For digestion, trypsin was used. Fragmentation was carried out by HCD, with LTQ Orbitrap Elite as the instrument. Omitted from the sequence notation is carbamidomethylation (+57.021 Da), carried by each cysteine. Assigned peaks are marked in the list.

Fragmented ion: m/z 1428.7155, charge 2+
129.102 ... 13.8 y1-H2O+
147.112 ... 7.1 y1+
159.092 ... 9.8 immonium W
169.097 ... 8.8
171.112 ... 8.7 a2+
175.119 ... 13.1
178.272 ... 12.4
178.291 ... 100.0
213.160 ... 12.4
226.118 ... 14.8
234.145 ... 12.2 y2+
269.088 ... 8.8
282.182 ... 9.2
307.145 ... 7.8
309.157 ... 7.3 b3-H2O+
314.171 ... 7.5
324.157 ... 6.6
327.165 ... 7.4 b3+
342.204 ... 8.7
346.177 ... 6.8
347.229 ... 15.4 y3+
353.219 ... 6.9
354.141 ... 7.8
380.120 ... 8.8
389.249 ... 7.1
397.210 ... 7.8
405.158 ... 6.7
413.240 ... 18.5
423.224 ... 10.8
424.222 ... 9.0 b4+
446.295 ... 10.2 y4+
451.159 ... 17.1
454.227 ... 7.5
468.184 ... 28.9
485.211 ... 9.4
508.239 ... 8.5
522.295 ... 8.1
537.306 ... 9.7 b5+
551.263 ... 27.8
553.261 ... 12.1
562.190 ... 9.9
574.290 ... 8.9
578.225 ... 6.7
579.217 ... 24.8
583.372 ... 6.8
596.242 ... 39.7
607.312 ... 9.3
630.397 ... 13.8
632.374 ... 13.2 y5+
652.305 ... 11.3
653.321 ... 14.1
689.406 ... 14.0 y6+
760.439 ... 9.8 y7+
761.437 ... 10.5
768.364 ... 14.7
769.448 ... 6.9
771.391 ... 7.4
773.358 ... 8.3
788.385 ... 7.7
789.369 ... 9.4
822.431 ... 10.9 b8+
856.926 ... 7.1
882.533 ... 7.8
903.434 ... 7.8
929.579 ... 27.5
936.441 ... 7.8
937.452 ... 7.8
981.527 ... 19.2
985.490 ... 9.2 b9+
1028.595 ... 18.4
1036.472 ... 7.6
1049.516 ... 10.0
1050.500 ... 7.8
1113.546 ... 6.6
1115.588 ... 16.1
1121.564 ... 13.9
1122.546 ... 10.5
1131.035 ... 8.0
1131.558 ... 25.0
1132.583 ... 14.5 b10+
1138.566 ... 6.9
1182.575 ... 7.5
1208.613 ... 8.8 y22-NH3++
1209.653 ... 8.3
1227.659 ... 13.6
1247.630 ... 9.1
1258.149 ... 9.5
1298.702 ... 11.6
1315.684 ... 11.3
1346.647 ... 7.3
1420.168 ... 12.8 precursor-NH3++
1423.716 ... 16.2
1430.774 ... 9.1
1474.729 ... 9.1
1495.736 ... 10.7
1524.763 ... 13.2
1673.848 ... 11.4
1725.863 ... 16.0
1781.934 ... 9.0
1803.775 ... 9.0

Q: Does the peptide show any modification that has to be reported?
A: No.

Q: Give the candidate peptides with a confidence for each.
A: TPQPIGEVYFTETFDSGNLAGWVLSK, very high, 99%